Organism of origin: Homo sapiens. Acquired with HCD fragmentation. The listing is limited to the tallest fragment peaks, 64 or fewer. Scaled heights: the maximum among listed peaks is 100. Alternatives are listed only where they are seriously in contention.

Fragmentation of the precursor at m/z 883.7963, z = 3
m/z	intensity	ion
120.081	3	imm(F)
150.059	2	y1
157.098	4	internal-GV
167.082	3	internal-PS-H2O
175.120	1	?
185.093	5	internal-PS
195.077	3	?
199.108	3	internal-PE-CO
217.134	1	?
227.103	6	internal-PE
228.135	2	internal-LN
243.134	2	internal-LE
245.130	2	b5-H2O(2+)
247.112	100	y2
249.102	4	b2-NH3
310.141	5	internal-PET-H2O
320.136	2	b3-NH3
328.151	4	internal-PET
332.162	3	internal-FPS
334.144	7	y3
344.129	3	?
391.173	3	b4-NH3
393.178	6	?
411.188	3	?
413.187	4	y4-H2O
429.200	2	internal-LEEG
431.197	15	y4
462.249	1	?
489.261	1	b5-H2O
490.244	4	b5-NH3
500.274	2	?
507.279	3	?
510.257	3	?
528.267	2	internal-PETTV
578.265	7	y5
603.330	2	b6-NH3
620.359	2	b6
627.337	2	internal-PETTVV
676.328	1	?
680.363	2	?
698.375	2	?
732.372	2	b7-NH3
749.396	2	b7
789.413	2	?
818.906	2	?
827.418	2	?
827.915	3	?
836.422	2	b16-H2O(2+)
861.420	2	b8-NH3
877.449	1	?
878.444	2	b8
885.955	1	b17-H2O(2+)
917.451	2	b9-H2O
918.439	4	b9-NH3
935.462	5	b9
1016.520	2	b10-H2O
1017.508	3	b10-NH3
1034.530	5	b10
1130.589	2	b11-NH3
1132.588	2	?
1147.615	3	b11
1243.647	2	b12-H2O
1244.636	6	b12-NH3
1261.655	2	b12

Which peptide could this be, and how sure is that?
QHAAVLEEGVLNPETTVVAIFPSPM
Certainty: 99%

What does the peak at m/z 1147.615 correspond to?
Assignment for m/z 1147.615: b11, i.e. the first 11 residues (QHAAVLEEGVL), charge 1+.